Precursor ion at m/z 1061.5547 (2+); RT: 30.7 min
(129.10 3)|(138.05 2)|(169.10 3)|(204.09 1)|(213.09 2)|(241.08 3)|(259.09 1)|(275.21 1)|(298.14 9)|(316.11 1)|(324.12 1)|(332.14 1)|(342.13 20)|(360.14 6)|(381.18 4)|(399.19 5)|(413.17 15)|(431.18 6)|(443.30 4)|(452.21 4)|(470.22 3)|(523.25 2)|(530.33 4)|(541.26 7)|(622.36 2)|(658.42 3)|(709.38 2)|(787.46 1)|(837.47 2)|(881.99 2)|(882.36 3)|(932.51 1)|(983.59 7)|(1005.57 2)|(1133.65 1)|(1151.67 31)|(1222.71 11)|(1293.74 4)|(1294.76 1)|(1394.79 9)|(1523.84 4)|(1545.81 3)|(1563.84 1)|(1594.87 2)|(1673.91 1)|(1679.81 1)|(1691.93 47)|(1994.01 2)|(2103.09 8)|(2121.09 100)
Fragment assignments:
275.21 → y2
443.30 → y4
530.33 → y5
658.42 → y6
787.46 → y7
983.59 → y9
1151.67 → y11
1222.71 → y12
1293.74 → y13
1394.79 → y14
1523.84 → y15
1594.87 → y16
1691.93 → y17
881.99 → y18++
932.51 → y19++
259.09 → b2
360.14 → b3
431.18 → b4
1679.81 → b17
129.10 → y1-H2O
1673.91 → y17-H2O
837.47 → y17-H2O++
241.08 → b2-H2O
342.13 → b3-H2O
413.17 → b4-H2O
332.14 → a3
169.10 → internal AP
298.14 → internal PAE
399.19 → internal ETAP
470.22 → internal PAETA
541.26 → internal PAETAA
622.36 → internal PAPVEK
Peptide: [Acetyl]-SETAPAETAAPAPVEKSPAKK (prob. 0.99)
Mods: acetylation on the N-terminus | Monoisotopic mass: 2121.0954 Da | Explained intensity: 61% | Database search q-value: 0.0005 | Measured neutral mass: 2121.095 Da | Order not fixed by the main ion series: S1-E2, P11-A12, P13-V14, P18-A19

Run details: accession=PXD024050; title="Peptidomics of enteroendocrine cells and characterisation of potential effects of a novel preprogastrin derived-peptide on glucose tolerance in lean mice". Sample from Mus musculus. No enzymatic digestion preceded the measurement of these peptides. The data come from Q Exactive.